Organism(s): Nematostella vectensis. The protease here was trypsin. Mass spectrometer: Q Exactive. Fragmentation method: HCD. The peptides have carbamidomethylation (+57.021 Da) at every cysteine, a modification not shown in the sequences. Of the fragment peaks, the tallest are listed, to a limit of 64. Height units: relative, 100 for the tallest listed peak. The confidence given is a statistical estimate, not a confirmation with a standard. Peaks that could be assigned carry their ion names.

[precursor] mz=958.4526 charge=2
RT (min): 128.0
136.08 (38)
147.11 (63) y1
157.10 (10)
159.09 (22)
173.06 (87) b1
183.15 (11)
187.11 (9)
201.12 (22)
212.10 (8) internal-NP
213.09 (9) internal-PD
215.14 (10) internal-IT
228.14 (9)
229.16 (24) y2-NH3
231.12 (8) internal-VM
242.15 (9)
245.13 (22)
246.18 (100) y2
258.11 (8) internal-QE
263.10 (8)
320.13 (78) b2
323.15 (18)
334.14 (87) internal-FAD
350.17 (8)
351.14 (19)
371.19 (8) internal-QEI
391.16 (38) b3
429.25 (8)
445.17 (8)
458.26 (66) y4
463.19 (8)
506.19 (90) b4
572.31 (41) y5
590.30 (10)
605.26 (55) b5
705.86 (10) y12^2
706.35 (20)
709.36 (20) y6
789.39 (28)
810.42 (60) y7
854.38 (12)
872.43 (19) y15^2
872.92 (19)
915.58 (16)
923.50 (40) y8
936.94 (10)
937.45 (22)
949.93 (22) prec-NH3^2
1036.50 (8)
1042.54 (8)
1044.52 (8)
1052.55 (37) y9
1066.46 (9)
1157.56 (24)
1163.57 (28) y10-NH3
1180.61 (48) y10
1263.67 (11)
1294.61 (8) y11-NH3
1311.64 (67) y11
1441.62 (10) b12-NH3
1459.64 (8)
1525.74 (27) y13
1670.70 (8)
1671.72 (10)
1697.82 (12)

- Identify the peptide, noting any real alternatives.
  [+43.0058]-EFADVMQEITHNPDVK (prob. 90%)

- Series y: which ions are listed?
  y1, y2, y4, y5, y6, y7, y8, y9, y10, y11, y12, y13 and y15.

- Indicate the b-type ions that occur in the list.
  b1, b2, b3, b4 and b5.